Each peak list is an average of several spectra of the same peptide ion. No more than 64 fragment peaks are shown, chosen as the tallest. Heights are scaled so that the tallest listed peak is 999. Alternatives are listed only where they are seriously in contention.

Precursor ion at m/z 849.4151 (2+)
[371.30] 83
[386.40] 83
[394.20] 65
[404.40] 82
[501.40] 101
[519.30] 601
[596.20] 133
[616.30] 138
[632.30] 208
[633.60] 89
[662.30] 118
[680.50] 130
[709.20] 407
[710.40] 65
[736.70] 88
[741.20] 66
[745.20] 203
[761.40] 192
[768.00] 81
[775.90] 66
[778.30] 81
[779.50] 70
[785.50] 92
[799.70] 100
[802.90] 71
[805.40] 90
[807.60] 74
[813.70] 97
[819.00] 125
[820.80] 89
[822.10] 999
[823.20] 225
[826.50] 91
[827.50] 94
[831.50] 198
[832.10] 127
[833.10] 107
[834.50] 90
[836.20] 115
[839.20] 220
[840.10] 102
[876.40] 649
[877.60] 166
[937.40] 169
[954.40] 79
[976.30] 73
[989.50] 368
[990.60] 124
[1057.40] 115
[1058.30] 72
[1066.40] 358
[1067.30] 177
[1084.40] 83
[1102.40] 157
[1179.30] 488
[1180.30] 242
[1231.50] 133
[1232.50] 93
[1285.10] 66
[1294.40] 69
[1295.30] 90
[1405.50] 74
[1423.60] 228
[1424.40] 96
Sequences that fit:
  Q[-17.0265]QVQELLDELDEQK 0.99
Modified residues: cyclisation to pyroglutamate on Q1; Residues whose order the peaks leave open: Q1-V3, Q13-K14
Marked peaks: y3 (404.40) | y4 (519.30) | b5 (596.20) | y10^2+ (616.30) | y5 (632.30) | y11^2+ (680.50) | b6 (709.20) | y6 (761.40) | b7-NH3 (805.40) | b7 (822.10) | b7 iso1 (823.20) | y7 (876.40) | y7 iso1 (877.60) | b8 (937.40) | y8 (989.50) | y8 iso1 (990.60) | b9 (1066.40) | b9 iso1 (1067.30) | y9-H2O (1084.40) | y9 (1102.40) | b10 (1179.30) | b10 iso1 (1180.30) | y10 (1231.50) | y10 iso1 (1232.50) | b11 (1294.40) | b12-H2O (1405.50) | b12 (1423.60) | b12 iso1 (1424.40)

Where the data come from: The sample originates from Rattus norvegicus. Fragmentation mode: CID. Expect fragment mass errors of up to 0.5 m/z.